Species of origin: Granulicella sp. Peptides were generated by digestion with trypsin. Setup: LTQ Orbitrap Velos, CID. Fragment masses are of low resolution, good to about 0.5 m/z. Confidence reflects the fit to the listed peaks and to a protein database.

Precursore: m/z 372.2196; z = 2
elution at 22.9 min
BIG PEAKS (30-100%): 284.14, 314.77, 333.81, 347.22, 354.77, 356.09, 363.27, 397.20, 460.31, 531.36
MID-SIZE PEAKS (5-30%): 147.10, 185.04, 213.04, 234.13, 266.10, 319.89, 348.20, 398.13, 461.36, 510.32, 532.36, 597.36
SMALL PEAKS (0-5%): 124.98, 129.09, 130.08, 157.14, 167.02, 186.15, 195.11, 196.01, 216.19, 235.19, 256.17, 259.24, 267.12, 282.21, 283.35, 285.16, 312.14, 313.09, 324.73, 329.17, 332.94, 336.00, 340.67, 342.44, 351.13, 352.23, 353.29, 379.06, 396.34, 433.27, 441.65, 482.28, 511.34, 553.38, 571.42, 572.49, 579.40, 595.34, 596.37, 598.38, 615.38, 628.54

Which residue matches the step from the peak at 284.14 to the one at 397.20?
The match is leucine or isoleucine (L/I): gap 113.06, residue mass 113.08.

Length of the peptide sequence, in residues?
7 residues.

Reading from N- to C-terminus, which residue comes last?
Lysine, written K.

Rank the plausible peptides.
DPAIISK 0.99

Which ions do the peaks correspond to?
y1+ = 147.10, y2+ = 234.13, y3+ = 347.22, y4+ = 460.31, y5+ = 531.36, y6+ = 628.54, y6++ = 314.77, b2+ = 213.04, b3+ = 284.14, b4+ = 397.20, b5+ = 510.32, b6+ = 597.36, y1-H2O+ = 129.09, y2-H2O+ = 216.19, b2-H2O+ = 195.11, b3-H2O+ = 266.10, a2+ = 185.04, a3+ = 256.17, p-H2O++ = 363.27, b4+ iso1 = 398.13, y4+ iso1 = 461.36, b5+ iso1 = 511.34, y5+ iso1 = 532.36, b6+ iso1 = 598.38